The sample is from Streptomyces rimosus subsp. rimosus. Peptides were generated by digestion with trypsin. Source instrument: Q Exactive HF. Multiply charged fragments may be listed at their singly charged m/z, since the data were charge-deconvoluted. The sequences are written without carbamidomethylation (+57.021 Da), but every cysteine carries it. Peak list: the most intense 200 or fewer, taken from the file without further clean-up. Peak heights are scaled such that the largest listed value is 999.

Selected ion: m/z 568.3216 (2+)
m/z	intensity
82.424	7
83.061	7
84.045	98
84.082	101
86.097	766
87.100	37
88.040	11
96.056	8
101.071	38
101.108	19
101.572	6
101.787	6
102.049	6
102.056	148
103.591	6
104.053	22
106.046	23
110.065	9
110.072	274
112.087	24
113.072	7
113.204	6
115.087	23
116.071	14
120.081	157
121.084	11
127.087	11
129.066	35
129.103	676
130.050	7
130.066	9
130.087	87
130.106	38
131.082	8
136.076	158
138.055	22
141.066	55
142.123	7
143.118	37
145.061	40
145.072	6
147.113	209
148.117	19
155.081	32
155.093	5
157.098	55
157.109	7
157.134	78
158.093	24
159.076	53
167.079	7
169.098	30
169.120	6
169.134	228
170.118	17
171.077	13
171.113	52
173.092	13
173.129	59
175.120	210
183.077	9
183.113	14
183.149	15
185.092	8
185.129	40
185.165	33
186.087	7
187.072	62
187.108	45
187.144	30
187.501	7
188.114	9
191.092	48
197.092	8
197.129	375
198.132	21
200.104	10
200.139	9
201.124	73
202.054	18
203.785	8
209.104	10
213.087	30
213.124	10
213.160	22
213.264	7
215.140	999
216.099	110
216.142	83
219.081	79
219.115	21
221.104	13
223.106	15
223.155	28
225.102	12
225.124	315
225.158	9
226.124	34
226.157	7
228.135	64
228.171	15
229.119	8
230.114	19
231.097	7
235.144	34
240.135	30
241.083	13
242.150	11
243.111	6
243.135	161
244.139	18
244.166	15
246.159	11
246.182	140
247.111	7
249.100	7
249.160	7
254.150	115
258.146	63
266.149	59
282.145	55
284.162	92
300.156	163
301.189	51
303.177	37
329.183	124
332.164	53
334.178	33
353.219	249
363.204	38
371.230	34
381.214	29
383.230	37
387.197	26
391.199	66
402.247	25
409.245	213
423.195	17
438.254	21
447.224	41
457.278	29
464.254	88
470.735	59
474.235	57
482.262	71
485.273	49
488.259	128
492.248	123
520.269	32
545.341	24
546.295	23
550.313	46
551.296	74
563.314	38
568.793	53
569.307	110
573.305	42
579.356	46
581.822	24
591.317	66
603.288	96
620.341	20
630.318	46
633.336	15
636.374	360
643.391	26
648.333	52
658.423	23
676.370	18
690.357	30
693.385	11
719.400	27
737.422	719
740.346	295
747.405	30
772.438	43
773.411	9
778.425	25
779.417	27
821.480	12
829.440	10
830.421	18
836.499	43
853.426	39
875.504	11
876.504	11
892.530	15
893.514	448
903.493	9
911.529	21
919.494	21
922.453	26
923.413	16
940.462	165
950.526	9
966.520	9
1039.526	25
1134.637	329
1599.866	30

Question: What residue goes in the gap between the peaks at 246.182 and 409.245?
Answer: A difference of 163.063 is observed; it matches tyrosine (Y), residue mass 163.063.

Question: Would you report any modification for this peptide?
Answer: No reportable modification.

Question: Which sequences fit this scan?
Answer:
* ELGVTGGLYVK (high, 99%)

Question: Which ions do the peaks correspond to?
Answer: 215.140 [a2] | 86.097 [Imm-L/I] | 737.422 [y7] | 129.103 [y1-H2O] | 893.514 [y9] | 636.374 [y6] | 225.124 [b2-H2O] | 409.245 [y3] | 147.113 [y1] | 300.156 [b3] | 243.135 [b2] | 136.076 [Imm-Y] | 102.056 [a1] | 246.182 [y2] | 329.183 [TGGL internal] | 216.099 [TGG internal] | 84.082 [Imm-K-NH3] | 84.045 [Imm-E-H2O] | 130.087 [y1-NH3] | 216.142 [a2 isotope] | 201.124 [VT internal] | 482.262 [b5-H2O] | 391.199 [GGLY internal] | 228.135 [GGL internal] | 258.146 [GVT internal] | 173.129 [VT-CO internal] | 141.066 [TG-H2O internal] | 157.098 [GV internal] | 282.145 [b3-H2O] | 159.076 [TG internal] | 171.113 [LG internal] | 579.356 [y5] | 143.118 [LG-CO internal] | 87.100 [Imm-L/I isotope] | 371.230 [LGVT internal] | 334.178 [GLY internal] | 240.135 [GVT-H2O internal] | 381.214 [b4-H2O] | 438.254 [y9-H2O(2+)] | 148.117 [y1 isotope] | 101.108 [Imm-K] | 244.139 [b2 isotope] | 228.171 [y2-H2O] | 183.113 [VT-H2O internal] | 876.504 [y9-H2O isotope] | 875.504 [y9-H2O] | 131.082 [TG-CO internal]

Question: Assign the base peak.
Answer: For m/z 215.140, the assignment is a2: the first 2 residues (EL), charge 1+, minus CO.

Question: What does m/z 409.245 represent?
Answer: mz=409.245; ion=y3; description=the last 3 residues (YVK), charge 1+

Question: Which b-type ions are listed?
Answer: b2 and b3.